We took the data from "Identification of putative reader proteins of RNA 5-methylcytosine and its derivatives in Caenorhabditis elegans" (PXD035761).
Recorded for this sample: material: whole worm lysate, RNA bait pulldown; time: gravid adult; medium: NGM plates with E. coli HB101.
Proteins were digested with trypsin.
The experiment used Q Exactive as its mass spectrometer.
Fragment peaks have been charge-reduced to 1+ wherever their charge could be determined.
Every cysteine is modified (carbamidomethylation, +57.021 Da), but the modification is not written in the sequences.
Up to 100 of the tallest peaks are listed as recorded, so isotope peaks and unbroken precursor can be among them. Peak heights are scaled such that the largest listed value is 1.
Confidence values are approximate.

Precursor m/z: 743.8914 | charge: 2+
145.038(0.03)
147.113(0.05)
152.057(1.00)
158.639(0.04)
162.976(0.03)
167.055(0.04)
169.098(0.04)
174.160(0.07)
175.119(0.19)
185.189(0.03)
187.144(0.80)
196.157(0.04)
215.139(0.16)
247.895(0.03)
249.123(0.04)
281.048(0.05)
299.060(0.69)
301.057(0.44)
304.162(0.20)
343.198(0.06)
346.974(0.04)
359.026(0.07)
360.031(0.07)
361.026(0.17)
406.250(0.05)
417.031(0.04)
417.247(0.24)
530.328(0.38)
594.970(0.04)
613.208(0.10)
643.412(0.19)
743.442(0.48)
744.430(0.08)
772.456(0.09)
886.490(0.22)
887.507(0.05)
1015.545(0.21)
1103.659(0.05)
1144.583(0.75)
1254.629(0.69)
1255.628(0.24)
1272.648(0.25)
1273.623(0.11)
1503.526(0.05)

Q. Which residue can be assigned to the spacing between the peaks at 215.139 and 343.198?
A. The distance between the peaks is 128.059, which fits the residue mass of glutamine (Q), 128.059.

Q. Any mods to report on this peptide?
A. No modification to report.

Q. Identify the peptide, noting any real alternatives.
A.
1. TLQEENEILIER - very high, 99%

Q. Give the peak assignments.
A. a2+ at 187.144; y9+ at 1144.583; y10-H2O+ at 1254.629; y4+ at 530.328; y10+ at 1272.648; y3+ at 417.247; y10-H2O+ iso1 at 1255.628; y7+ at 886.490; y8+ at 1015.545; y2+ at 304.162; y1+ at 175.119; y5+ at 643.412; b2+ at 215.139; y6+ at 772.456; b3+ at 343.198

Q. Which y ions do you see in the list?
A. y1, y2, y3, y4, y5, y6, y7, y8, y9 and y10.

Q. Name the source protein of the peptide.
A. Mitogen-activated protein kinase kinase kinase nsy-1 (nsy-1, Q21029), residues 1290 to 1301.

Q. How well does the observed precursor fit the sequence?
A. The calculated m/z is 743.8910, so the error is +0.5 ppm.

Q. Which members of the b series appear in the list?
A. b2 and b3.